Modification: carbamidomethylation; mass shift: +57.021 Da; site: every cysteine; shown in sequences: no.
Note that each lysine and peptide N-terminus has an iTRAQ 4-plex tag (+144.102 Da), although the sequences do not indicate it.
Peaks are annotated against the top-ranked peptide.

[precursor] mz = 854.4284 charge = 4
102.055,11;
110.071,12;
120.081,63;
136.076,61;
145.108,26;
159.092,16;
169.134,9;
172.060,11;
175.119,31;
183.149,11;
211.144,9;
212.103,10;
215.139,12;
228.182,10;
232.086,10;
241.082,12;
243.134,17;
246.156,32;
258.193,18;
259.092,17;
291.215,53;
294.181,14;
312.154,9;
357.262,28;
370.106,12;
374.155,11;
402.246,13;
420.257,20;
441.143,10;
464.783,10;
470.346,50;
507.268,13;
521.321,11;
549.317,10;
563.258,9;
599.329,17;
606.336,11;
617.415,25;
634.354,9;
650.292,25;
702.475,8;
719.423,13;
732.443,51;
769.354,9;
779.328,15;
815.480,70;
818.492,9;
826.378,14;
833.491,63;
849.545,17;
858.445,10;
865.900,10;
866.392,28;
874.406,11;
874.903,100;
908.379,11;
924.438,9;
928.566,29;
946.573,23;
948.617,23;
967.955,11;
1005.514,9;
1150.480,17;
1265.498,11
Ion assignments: 102.055: immonium E; 120.081: immonium F; 136.076: immonium Y; 145.108: tag ion; 175.119: y1; 212.103: internal PN; 215.139: internal TL; 241.082: internal EE-H2O; 243.134: internal LE; 246.156: y2; 258.193: b1; 259.092: internal EE; 357.262: b2; 470.346: b3; 563.258: y5; 599.329: internal PNKD; 617.415: b4; 650.292: y6; 732.443: b5; 769.354: y12 2+; 779.328: y7; 815.480: b6-H2O; 826.378: y13 2+; 833.491: b6; 865.900: y14-H2O 2+; 866.392: y14-NH3 2+; 874.903: y14 2+; 908.379: y8; 924.438: y15 2+; 928.566: b7-H2O; 946.573: b7; 967.955: y16 2+; 1150.480: y10; 1265.498: y11
Rank 1: IVLFDTLLEEYSVPNKDNQEESGMEAR
Match confidence: high, 99%
Also possible: n/a
Molecular formula: C143[13C]6H236N36[15N]2O51S; Precursor error: -1.7 ppm; Explained intensity: 70%; Protein: CAAX prenyl protease 1 homolog (Zmpste24, Q80W54); Residues: 277-303; Taxon: Mus musculus; Neutral mass: 3413.684 Da; Order taken from the database: L8-Y11, N18-Q19, G23-E25

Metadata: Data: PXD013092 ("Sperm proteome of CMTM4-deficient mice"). The biological material was derived from Mus musculus. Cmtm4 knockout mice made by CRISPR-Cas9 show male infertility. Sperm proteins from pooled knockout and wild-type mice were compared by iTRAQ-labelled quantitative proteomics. Recorded for this sample: material: sperm; itraq mix: Cmtm4 knockout and wild type. The digestion used trypsin. Acquired on Q Exactive.